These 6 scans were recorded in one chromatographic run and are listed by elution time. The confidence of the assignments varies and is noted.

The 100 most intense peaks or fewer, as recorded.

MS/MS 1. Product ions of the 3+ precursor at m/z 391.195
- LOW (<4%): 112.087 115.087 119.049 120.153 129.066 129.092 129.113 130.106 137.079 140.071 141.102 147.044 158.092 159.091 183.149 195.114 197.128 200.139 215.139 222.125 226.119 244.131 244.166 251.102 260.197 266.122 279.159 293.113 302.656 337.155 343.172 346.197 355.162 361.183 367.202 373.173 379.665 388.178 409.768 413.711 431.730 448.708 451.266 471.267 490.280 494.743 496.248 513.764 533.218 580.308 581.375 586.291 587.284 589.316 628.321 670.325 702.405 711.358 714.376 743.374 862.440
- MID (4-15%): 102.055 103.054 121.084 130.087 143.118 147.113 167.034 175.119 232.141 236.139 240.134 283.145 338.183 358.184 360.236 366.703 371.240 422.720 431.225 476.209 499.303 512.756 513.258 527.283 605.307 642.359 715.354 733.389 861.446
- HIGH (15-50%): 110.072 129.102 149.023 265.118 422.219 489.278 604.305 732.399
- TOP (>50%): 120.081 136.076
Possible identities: unidentified

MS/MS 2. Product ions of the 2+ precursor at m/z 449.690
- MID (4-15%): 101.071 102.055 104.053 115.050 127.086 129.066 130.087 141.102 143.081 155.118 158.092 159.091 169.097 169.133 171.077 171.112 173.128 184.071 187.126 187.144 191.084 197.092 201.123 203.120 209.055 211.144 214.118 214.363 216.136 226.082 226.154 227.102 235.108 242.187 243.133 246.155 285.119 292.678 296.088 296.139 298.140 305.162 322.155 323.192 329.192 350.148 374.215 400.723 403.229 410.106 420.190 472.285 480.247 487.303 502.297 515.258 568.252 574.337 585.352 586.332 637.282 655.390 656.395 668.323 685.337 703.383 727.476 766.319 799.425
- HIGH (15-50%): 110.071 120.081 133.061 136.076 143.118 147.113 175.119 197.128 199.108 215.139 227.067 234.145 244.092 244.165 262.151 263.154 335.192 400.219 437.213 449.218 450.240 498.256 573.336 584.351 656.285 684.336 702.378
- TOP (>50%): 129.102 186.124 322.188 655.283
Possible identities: {"DQSMDFR": 0.90}
Labelled peaks: 101.071 immonium Q, 104.053 immonium M, 120.081 immonium F, 158.092 y_1-NH3, 175.119 y_1, 226.082 b_2-H2O, 227.067 b_2-NH3, 244.092 b_2, 305.162 y_2-NH3, 322.188 y_2, 323.192 y_2 iso1, 420.190 y_3-NH3, 437.213 y_3, 568.252 y_4, 637.282 y_5-H2O, 655.283 y_5, 656.285 y_5 iso1, 766.319 y_6-NH3

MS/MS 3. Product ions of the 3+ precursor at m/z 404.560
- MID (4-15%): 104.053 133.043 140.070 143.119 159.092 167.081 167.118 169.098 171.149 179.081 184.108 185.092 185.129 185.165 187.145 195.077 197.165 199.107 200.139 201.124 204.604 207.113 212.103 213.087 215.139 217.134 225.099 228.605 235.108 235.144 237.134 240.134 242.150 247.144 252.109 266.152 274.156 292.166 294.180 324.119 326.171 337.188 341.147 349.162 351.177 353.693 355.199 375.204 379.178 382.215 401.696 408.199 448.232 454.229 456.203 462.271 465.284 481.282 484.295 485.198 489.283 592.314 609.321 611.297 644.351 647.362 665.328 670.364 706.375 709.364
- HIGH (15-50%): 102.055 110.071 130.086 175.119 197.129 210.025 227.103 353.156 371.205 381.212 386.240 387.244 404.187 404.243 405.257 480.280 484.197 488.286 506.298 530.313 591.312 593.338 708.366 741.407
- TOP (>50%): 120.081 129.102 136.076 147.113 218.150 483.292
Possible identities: none found

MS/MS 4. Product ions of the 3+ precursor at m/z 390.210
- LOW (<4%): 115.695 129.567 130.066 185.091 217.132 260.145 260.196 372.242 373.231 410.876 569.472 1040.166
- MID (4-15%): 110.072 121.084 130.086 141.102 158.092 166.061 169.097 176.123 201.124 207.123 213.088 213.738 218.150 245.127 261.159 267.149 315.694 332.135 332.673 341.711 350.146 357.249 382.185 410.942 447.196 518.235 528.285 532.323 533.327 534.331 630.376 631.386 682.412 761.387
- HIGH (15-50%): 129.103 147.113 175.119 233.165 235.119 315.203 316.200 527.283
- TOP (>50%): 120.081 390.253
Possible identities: {"LFFPHPDPAK": 0.95}
Labelled peaks: 110.072 immonium H, 120.081 immonium F, 121.084 immonium F iso1, 129.103 y_1-H2O, 130.086 y_1-NH3, 141.102 int(PA-CO), 147.113 y_1, 169.097 int(PA), 185.091 int(PD-CO), 201.124 y_2-NH3, 207.123 int(PH-CO), 213.088 int(PD), 217.132 int(FP-CO), 218.150 y_2, 233.165 a_2, 235.119 int(PH), 245.127 int(FP), 261.159 b_2, 315.203 y_3, 332.673 y_6++, 350.146 int(HPD), 382.185 int(FPH), 447.196 int(PHPD), 527.283 y_5, 528.285 y_5 iso1, 761.387 y_7

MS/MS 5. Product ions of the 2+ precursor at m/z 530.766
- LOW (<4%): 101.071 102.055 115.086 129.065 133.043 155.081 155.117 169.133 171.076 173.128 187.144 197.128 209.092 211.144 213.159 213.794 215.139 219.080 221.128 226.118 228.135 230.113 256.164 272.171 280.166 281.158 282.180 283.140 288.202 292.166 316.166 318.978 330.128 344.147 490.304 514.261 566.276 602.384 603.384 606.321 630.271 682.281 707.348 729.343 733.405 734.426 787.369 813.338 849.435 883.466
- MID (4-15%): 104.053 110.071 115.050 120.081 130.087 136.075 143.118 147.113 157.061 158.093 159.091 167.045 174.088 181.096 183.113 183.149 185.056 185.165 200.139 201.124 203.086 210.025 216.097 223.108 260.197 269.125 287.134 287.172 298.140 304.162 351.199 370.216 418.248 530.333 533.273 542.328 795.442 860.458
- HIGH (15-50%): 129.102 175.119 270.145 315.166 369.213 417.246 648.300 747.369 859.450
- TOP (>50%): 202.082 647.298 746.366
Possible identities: {"SNLVDDLER": 0.90}
Labelled peaks: 102.055 immonium E, 158.093 y_1-NH3, 174.088 a_2, 175.119 y_1, 185.056 b_2-NH3, 185.165 int(LV-CO), 200.139 int(NL-CO), 202.082 b_2, 203.086 b_2 iso1, 213.159 int(LV), 228.135 int(NL), 287.134 y_2-NH3, 287.172 a_3, 298.140 b_3-NH3, 304.162 y_2, 315.166 b_3, 316.166 b_3 iso1, 330.128 int(VDD), 344.147 int(DDL), 417.246 y_3, 418.248 y_3 iso1, 514.261 y_4-H2O, 630.271 y_5-NH3, 647.298 y_5, 648.300 y_5 iso1, 729.343 y_6-NH3, 746.366 y_6, 747.369 y_6 iso1, 859.450 y_7, 860.458 y_7 iso1

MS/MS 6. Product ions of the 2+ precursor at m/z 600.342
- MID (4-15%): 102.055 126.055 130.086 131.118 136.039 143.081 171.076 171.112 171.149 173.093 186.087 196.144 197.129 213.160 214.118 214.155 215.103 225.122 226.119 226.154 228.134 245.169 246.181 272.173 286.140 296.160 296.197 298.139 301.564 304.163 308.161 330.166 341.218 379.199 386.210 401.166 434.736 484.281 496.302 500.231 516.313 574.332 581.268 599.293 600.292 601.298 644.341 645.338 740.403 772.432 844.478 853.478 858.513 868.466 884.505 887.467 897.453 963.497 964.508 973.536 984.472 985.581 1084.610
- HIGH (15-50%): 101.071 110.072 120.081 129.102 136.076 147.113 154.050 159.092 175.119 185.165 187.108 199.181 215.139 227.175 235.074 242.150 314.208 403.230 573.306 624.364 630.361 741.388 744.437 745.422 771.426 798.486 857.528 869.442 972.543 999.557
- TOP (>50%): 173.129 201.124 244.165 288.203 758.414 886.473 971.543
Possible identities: {"SLLQQNIDLR": 0.99}
Labelled peaks: 101.071 immonium Q, 173.129 a_2, 175.119 y_1, 201.124 b_2, 288.203 y_2, 296.197 b_3-H2O, 314.208 b_3, 403.230 y_3, 434.736 y_7-H2O++, 516.313 y_4, 630.361 y_5, 740.403 y_6-H2O, 741.388 y_6-NH3, 758.414 y_6, 868.466 y_7-H2O, 869.442 y_7-NH3, 886.473 y_7, 999.557 y_8

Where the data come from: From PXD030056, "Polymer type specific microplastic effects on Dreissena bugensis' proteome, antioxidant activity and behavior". The sample under study is from Dreissena rostriformis bugensis. The sample: material: digestive gland. Protein digestion was performed with trypsin. MS used: Q Exactive HF-X.